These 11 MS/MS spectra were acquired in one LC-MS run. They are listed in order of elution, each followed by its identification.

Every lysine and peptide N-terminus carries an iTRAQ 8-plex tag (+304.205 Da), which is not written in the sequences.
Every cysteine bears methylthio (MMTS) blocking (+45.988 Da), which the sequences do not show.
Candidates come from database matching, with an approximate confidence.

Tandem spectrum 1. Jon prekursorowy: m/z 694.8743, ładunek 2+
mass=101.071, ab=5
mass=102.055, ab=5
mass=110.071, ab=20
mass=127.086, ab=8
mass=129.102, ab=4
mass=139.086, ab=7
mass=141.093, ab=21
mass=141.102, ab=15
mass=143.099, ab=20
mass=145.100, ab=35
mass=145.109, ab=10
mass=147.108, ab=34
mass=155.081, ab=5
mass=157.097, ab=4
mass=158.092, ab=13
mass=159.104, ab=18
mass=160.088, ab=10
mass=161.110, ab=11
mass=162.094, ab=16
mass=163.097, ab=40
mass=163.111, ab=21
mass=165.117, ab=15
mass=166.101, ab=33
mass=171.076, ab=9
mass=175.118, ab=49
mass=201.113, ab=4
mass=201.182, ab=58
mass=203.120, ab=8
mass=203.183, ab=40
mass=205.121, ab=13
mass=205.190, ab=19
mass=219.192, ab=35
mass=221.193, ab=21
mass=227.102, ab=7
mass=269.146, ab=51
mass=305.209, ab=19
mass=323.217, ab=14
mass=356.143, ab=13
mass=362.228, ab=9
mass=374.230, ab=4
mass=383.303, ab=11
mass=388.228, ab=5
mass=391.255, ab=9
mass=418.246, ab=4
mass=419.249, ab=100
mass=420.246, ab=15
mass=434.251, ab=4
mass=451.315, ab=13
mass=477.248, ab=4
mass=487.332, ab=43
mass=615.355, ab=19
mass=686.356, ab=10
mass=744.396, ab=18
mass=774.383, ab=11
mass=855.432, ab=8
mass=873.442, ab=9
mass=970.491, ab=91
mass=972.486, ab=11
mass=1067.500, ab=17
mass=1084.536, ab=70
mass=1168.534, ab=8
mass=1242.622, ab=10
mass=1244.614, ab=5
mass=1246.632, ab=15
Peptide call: NPEEVQNVR
Reliability: 99%
Peaks accounted for:
imm Q 101.071
imm E 102.055
y1-NH3 158.092
y1 175.118
cleaved tag 305.209
internal PEE 356.143
y3 388.228
a1 391.255
b1 419.249
y5 615.355
p-NH3++ 686.356
y6 744.396
b4 774.383
y7-H2O 855.432
y7 873.442
y8 970.491

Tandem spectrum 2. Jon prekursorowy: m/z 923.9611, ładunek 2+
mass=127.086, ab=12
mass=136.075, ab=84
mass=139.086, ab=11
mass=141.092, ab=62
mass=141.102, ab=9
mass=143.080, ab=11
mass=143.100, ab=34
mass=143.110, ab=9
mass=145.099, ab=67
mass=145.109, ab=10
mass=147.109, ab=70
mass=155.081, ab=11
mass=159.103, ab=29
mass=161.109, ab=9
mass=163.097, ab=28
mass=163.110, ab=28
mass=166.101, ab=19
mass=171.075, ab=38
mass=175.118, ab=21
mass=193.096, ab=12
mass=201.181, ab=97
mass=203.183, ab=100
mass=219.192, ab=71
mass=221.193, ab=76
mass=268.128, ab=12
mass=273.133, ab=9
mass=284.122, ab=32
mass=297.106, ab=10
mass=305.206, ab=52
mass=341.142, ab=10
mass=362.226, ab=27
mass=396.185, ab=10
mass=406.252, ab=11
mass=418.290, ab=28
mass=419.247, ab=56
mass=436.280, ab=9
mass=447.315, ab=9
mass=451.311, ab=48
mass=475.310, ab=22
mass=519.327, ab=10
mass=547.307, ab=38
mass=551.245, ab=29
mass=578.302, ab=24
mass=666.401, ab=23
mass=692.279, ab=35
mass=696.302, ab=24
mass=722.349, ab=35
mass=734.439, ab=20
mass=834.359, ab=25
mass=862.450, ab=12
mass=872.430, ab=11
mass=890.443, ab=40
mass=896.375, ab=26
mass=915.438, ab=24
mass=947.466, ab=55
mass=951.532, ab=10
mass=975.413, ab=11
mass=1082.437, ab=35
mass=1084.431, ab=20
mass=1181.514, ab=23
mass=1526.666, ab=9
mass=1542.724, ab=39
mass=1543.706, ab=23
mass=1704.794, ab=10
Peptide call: NQCAEGEVTNK
Reliability: 90%
Peaks accounted for:
cleaved tag 305.206
b1 419.247
y1 451.311
b2 547.307
y3 666.401
b3 696.302
b5 896.375
p-NH3++ 915.438
y6 951.532
b7 1082.437
b8 1181.514

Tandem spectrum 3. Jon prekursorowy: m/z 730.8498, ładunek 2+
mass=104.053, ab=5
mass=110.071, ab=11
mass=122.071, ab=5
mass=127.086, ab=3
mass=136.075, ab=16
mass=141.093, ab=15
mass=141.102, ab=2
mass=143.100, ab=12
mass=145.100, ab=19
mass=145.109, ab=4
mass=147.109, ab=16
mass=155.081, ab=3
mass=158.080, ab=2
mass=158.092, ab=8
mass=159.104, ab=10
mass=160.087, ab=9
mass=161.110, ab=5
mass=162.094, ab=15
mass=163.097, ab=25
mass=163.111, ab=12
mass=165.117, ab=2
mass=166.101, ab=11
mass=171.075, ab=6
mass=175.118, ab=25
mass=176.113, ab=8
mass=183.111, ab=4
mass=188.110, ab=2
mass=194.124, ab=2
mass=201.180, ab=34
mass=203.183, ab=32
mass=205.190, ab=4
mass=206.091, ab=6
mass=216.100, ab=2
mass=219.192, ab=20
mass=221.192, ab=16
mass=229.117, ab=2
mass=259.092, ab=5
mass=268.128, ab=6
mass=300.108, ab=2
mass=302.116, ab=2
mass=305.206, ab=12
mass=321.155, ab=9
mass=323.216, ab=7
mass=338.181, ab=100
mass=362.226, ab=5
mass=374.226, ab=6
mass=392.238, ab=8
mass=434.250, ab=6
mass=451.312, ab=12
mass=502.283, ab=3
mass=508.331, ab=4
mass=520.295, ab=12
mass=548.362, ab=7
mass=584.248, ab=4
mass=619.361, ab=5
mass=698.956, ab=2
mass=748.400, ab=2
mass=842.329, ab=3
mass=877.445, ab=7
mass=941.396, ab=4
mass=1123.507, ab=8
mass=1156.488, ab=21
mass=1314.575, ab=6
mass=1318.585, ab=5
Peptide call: SQVEEMDYR
Reliability: 99%
Peaks accounted for:
imm M 104.053
imm Y 136.075
y1-NH3 158.092
y1 175.118
cleaved tag 305.206
y2-NH3 321.155
y2 338.181
b1 392.238
b2-H2O 502.283
b2 520.295
y4 584.248
b3 619.361
b4 748.400
y6 842.329
b5 877.445
y7 941.396
b7 1123.507

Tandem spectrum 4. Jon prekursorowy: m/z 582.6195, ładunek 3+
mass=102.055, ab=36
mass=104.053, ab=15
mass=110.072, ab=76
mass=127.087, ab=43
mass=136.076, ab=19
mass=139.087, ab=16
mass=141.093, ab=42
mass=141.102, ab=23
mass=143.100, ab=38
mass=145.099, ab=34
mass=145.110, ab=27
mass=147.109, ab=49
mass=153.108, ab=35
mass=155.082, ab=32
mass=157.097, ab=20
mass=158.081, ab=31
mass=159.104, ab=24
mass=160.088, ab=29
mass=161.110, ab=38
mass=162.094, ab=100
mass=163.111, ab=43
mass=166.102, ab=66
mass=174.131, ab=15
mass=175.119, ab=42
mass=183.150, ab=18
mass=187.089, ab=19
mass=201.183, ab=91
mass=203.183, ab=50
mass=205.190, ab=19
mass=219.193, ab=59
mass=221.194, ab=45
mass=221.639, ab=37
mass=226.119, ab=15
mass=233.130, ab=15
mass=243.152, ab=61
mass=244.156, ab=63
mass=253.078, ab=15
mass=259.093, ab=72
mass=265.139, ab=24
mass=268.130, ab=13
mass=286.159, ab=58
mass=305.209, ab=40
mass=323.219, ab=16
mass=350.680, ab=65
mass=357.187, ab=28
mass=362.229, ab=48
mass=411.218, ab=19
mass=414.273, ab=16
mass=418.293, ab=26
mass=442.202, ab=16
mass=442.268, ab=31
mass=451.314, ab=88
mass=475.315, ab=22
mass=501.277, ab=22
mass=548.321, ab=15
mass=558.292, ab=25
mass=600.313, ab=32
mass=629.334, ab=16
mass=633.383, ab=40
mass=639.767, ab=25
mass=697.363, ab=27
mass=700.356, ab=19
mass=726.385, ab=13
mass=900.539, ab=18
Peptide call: HEEFSDPCK
Reliability: 98%
Peaks accounted for:
imm E 102.055
imm H 110.072
b1++ 221.639
b2++ 286.159
cleaved tag 305.209
b3++ 350.680
a1 414.273
b1 442.268
y1 451.314
y2 600.313
y3 697.363
b3 700.356

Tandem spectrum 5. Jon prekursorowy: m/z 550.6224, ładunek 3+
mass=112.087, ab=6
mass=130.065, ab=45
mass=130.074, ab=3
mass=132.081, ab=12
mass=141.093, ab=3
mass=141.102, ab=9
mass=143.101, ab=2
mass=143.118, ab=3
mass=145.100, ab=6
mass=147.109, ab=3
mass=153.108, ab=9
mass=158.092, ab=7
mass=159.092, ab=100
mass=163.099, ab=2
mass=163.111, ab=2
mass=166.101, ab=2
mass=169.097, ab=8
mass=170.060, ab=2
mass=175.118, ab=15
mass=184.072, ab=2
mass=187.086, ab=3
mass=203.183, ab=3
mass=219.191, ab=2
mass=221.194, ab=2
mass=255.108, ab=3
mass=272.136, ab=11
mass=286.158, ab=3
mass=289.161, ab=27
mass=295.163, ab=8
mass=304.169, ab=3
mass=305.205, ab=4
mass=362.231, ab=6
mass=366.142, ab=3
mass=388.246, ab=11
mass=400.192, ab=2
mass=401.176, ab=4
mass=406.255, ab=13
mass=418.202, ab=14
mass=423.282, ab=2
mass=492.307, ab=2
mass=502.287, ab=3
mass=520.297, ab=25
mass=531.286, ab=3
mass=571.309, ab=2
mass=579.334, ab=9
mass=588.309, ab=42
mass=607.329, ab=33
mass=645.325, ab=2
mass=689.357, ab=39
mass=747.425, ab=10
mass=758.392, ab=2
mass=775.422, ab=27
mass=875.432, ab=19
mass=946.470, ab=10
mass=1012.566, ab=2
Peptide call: TNSPAWTGIENR
Reliability: 99%
Peaks accounted for:
imm R-NH3 112.087
internal PA-CO 141.102
y1-NH3 158.092
imm W 159.092
internal PA 169.097
y1 175.118
y2-NH3 272.136
y2 289.161
y3-H2O 400.192
y3-NH3 401.176
b1 406.255
y3 418.202
a2 492.307
b2-H2O 502.287
b2 520.297
y4 531.286
a3 579.334
y5 588.309
b3 607.329
y6 689.357
a5 747.425
b5-NH3 758.392
b5 775.422
y7 875.432
y8 946.470

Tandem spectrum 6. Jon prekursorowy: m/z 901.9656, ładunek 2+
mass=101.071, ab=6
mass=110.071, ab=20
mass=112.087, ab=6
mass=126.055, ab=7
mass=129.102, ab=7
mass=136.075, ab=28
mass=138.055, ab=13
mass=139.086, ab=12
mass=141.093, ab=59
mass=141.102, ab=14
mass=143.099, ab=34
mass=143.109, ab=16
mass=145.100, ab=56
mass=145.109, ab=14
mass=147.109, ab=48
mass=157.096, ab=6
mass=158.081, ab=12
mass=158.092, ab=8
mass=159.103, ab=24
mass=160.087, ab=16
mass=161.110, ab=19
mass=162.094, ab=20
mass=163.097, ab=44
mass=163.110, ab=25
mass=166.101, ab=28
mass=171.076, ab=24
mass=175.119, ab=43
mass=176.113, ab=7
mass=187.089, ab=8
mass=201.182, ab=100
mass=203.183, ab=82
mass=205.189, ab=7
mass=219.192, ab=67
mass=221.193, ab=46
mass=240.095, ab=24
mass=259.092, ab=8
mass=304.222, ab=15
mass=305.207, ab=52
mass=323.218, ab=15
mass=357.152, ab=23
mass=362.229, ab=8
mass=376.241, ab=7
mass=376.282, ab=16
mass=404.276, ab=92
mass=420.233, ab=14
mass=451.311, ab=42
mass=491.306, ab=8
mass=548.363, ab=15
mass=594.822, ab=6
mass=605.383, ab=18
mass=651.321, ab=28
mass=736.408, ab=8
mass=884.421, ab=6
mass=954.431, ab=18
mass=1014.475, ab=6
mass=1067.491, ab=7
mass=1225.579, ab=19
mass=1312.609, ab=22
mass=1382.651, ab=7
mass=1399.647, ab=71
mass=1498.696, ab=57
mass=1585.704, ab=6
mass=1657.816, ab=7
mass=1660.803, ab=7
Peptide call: VSSASISSEFQSNR
Reliability: 99%
Peaks accounted for:
imm Q 101.071
imm R-NH3 112.087
y1-NH3 158.092
y1 175.119
a1 376.282
b1 404.276
b2 491.306
y5 651.321
b5 736.408
y8 954.431
y9 1067.491
y11 1225.579
y12 1312.609
y13 1399.647

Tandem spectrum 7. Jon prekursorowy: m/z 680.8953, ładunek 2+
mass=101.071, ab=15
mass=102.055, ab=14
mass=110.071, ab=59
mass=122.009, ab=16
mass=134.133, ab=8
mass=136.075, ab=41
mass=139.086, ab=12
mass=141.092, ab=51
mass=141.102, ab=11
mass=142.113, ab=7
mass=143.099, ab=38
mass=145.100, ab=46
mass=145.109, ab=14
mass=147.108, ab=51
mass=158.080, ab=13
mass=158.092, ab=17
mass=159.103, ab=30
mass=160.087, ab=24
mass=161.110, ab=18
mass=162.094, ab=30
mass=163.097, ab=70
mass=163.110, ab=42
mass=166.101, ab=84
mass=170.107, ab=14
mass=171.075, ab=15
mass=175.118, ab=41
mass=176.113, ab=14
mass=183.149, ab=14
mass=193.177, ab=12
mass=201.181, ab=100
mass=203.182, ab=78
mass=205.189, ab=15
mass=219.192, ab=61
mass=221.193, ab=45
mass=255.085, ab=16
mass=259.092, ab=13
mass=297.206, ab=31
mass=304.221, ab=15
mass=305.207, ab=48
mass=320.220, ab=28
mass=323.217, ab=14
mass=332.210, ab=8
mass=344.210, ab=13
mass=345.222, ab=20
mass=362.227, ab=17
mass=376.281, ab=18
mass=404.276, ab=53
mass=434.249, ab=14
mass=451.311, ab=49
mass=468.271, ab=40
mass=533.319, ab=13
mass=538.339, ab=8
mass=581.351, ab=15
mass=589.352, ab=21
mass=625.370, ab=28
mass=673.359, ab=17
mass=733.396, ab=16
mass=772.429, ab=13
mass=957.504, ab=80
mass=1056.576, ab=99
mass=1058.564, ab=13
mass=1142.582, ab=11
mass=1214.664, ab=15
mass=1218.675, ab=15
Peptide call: VGQVAQELGR
Reliability: 90%
Peaks accounted for:
imm Q 101.071
imm E 102.055
y1-NH3 158.092
y1 175.118
y3 345.222
a1 376.281
b1 404.276
b3 589.352
y6 673.359
y7 772.429
y9 957.504

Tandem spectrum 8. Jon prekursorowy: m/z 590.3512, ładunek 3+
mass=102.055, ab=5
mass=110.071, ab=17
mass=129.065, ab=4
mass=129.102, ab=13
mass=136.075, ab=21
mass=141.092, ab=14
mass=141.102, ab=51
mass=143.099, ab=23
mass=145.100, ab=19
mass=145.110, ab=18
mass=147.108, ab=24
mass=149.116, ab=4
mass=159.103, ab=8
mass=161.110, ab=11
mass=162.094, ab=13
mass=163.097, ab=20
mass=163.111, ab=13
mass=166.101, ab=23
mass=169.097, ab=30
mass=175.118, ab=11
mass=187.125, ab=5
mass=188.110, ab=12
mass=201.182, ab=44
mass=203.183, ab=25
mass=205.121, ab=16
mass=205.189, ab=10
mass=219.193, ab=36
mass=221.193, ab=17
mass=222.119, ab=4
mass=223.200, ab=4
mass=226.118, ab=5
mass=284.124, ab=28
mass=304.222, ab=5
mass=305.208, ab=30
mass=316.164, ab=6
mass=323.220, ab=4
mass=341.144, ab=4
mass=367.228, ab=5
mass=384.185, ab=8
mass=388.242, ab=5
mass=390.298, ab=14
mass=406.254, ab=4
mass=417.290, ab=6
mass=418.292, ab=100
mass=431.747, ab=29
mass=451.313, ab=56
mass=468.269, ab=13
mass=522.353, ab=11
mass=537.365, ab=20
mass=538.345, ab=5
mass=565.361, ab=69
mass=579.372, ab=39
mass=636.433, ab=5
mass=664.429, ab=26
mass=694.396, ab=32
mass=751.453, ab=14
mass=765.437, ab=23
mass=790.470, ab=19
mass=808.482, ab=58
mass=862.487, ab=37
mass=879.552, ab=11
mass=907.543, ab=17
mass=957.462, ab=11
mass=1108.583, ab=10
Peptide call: LFVSGVPADGAK
Reliability: 99%
Peaks accounted for:
internal GA 129.065
internal PA-CO 141.102
internal PA 169.097
internal PAD 284.124
cleaved tag 305.208
internal PADG 341.144
a1 390.298
b1 418.292
y6++ 431.747
y1 451.313
y2 522.353
a2 537.365
b2 565.361
y3 579.372
a3 636.433
b3 664.429
y4 694.396
b4 751.453
y5 765.437
b5-H2O 790.470
b5 808.482
y6 862.487
a6 879.552
b6 907.543

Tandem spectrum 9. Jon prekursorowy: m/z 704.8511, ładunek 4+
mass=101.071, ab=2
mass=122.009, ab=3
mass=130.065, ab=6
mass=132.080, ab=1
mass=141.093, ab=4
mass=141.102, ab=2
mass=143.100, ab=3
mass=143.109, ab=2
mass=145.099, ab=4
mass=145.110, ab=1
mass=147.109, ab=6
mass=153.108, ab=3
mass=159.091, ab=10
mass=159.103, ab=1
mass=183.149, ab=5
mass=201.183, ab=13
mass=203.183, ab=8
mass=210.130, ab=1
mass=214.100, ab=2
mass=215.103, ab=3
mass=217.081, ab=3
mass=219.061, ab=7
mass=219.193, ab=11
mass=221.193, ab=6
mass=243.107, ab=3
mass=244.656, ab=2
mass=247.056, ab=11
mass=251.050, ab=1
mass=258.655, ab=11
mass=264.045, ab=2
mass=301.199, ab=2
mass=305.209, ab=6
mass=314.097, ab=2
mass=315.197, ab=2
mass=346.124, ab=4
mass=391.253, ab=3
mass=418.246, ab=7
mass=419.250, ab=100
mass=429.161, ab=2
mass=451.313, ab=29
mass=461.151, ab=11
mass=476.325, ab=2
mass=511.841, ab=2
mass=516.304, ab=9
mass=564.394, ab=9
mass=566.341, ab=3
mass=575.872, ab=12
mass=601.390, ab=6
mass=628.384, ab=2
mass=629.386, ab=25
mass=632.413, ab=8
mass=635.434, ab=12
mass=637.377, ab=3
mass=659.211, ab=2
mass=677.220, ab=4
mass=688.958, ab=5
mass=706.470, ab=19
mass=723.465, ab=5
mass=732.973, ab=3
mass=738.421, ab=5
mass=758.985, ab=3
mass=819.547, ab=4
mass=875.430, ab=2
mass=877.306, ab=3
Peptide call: NPLPCVDTDAETCNQIAALK
Reliability: 90%
Peaks accounted for:
imm Q 101.071
internal DT 217.081
internal PC-CO 219.061
internal NQ 243.107
internal PC 247.056
internal TC 251.050
internal CN 264.045
cleaved tag 305.209
internal PCV 346.124
a1 391.253
b1 419.250
y1 451.313
b2 516.304
y2 564.394
a3 601.390
b3 629.386
y3 635.434
internal PCVDTD 677.220
y4 706.470
y5 819.547
b5 875.430

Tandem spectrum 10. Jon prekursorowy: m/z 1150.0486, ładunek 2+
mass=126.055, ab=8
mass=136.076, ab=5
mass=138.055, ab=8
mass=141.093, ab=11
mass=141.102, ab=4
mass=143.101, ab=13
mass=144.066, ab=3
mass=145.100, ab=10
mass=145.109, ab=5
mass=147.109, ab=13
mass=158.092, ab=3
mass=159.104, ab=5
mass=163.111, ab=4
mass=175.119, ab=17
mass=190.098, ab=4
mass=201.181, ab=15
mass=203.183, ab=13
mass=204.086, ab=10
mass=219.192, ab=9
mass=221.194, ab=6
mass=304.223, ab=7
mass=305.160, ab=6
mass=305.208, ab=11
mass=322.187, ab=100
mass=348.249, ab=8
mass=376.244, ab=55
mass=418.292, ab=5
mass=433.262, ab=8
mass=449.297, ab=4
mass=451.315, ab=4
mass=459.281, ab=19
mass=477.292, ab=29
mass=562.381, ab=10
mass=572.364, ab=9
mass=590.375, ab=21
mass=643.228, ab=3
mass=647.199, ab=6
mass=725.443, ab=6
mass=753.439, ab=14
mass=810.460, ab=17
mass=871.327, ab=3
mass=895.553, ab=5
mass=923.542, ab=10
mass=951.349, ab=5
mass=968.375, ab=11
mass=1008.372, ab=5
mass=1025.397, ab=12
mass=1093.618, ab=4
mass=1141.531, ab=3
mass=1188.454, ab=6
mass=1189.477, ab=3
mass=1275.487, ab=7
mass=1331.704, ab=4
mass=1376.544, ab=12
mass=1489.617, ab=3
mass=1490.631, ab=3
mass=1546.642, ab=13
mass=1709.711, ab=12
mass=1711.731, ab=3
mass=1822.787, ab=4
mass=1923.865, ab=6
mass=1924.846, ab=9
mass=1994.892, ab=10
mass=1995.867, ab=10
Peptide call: ATLYGITSYGPPMCGDFR
Reliability: 99%
Peaks accounted for:
imm Y 136.076
y1-NH3 158.092
y1 175.119
y2-NH3 305.160
y2 322.187
a1 348.249
b1 376.244
a2 449.297
b2-H2O 459.281
b2 477.292
a3 562.381
b3-H2O 572.364
b3 590.375
y5 643.228
internal PPMCGD 647.199
a4 725.443
b4 753.439
b5 810.460
y7 871.327
a6 895.553
b6 923.542
y8-NH3 951.349
y8 968.375
y9-NH3 1008.372
y9 1025.397
b8-H2O 1093.618
p-NH3++ 1141.531
y10 1188.454
y11 1275.487
b10 1331.704
y12 1376.544
y13 1489.617
y13 13C 1490.631
y14 1546.642
y15 1709.711
y16 1822.787
y17 1923.865

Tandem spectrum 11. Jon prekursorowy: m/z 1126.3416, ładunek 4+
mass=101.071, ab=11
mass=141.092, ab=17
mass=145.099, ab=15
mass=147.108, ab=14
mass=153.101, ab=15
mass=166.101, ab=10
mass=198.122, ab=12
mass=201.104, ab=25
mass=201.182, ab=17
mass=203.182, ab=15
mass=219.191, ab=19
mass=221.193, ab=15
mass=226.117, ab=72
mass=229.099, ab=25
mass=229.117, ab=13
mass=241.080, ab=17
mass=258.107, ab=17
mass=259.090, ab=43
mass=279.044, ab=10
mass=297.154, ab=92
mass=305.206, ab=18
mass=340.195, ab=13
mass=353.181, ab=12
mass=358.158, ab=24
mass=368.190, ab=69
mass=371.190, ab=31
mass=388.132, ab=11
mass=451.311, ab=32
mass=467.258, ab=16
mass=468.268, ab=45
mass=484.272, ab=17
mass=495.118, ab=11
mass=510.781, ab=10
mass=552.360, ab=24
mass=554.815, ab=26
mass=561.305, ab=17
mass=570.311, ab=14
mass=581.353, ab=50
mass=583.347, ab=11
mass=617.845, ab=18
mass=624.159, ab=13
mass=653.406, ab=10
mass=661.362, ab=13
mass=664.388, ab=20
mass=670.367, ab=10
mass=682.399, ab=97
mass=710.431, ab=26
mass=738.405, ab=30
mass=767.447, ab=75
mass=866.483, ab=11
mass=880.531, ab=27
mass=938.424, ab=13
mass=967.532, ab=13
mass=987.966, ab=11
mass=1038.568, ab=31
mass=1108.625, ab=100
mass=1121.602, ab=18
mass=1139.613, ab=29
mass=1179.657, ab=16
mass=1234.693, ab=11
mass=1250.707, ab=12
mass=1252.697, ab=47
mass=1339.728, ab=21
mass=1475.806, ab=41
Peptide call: YLTPSTATLSCEEEVEEVIEQIIVPQAAPMLGGTTK
Reliability: 90%
Peaks accounted for:
imm Q 101.071
internal PQ-CO 198.122
internal PM-CO 201.104
internal PQ 226.117
internal PM 229.099
internal EV 229.117
internal EE-H2O 241.080
internal EQ 258.107
internal EE 259.090
internal CE 279.044
internal PQA 297.154
internal IEQ-H2O 353.181
internal EEV 358.158
internal PQAA 368.190
internal IEQ 371.190
internal EEE 388.132
y1 451.311
b1 468.268
internal IEQI 484.272
internal SCEE 495.118
y2 552.360
y8++ 554.815
b2 581.353
y3 653.406
b3-H2O 664.388
b3 682.399
y4 710.431
y12++ 738.405
y5 767.447
b5 866.483
y6 880.531
b6 967.532
b7 1038.568
y8 1108.625
b8-H2O 1121.602
b8 1139.613
y9 1179.657
b9-H2O 1234.693
b9 1252.697
b10 1339.728
y12 1475.806

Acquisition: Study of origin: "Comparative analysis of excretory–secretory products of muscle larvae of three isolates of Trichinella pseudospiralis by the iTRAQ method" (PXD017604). Source organism: Trichinella pseudospiralis. ES proteins digested enzymatically, labelled with iTRAQ (113/117 USA, 114/118 AUS, 115/119 RUS), pooled and fractionated; LC-MS/MS on Q Exactive. Conditions of this sample: material: excretory-secretory products of muscle larvae; time: muscle larva stage; isolates mixed: USA, Australia, Russia (2 channels each). Proteins were digested with trypsin. Recorded on Q Exactive.